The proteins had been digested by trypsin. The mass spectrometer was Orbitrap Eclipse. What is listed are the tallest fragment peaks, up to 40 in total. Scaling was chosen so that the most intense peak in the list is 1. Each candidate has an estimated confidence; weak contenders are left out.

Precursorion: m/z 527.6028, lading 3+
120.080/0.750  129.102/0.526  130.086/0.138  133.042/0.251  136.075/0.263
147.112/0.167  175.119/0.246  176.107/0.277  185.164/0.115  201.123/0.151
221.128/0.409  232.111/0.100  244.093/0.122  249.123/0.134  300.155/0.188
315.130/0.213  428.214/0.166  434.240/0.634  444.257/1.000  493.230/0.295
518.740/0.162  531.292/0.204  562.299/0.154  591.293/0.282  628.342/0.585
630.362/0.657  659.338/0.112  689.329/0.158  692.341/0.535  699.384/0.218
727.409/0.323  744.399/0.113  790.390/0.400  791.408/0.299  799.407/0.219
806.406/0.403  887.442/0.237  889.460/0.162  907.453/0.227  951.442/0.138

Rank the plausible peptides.
KAYAPVC[+57.0215]VTM[+15.9949]PTAR, probability 99%

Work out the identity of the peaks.
133.042  Imm-C(cam)
136.075  Imm-Y
175.119  y1
201.123  int(VT)
434.240  b4
444.257  y4
531.292  b5
591.293  y5
628.342  y6-CH4SO
630.362  b6
692.341  y6
727.409  y7-CH4SO
790.390  b7
791.408  y7
887.442  y8-CH4SO
889.460  b8
951.442  y8

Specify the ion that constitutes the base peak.
For m/z 444.257, the assignment is y4: the last 4 residues (PTAR), charge 1+.

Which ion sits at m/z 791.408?
At m/z 791.408 the ion is y7, which denotes the last 7 residues (VTMPTAR), charge 1+.